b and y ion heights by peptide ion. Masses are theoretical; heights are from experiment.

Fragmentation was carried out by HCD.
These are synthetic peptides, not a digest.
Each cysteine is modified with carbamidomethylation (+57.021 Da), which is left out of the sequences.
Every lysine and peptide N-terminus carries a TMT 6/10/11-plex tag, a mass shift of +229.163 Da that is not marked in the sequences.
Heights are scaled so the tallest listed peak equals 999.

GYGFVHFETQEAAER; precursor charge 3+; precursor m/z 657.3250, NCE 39
175.119 270 y1
287.192 30 b1
304.162 30 y2
375.199 50 y3
445.740 360 b6^2+
446.236 340 y4
450.255 60 b2
507.276 320 b3
519.274 60 b7^2+
575.278 90 y5
583.795 90 b8^2+
609.281 70 y10^2+
634.319 30 b9^2+
654.345 999 b4
698.348 20 b10^2+
703.337 100 y6
753.413 869 b5
762.870 20 b11^2+
804.385 290 y7
890.472 50 b6
933.427 310 y8
1080.496 380 y9
1217.555 80 y10

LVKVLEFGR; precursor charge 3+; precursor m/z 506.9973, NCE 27
175.119 200 y1
232.140 20 y2
343.254 110 b1
379.209 320 y3
400.294 130 b3^2+
442.323 40 b2
449.828 230 b4^2+
539.335 80 y7^2+
570.891 999 b6^2+
588.869 130 y8^2+
621.336 40 y5
644.426 150 b7^2+
672.936 260 b8^2+
720.404 20 y6

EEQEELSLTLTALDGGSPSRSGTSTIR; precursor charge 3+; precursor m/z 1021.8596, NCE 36
175.119 190 y1
288.203 20 y2
359.213 100 b1
488.255 90 b2
531.289 30 y10^2+
616.314 50 b3
631.826 999 y13^2+
634.352 20 y6
689.339 20 y14^2+
721.384 40 y7
745.357 80 b4
745.882 10 y15^2+
781.400 20 y16^2+
831.924 20 y17^2+
874.399 160 b5
888.466 30 y18^2+
938.990 40 y19^2+
964.517 10 y9
987.483 130 b6
995.532 30 y20^2+
1039.048 60 y21^2+
1061.570 30 y10
1074.515 110 b7
1095.590 80 y22^2+
1160.111 60 y23^2+
1172.098 20 b20^2+
1187.599 60 b8
1215.614 30 b21^2+
1224.632 60 y24^2+
1262.645 90 y13
1288.647 110 b9
1353.183 70 y26^2+
1388.688 30 b25^2+
1401.731 20 b10
1445.230 60 b26^2+
1502.779 20 b11
1801.927 70 b14

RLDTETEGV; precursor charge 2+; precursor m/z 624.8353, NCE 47
118.086 999 y1
175.108 961 y2
358.219 307 b4^2+
386.271 576 b1
422.740 768 b5^2+
473.264 192 b6^2+
499.355 154 b2
537.785 154 b7^2+
614.382 961 b3
715.430 154 b4
844.473 423 b5
945.520 77 b6

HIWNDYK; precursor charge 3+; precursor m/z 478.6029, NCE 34
184.118 30 b1^2+
240.660 30 b2^2+
270.173 20 y2^2+
333.700 280 b3^2+
367.229 959 b1
376.276 769 y1
390.721 210 b4^2+
448.235 220 b5^2+
480.313 999 b2
539.339 569 y2
654.366 370 y3
666.393 80 b3
768.409 360 y4
780.435 20 b4
895.462 50 b5
954.488 20 y5

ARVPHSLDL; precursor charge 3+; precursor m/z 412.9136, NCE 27
132.102 140 y1
229.158 10 b2^2+
247.129 120 y2
395.748 170 b5^2+
439.264 350 b6^2+
495.806 220 b7^2+
553.319 999 b8^2+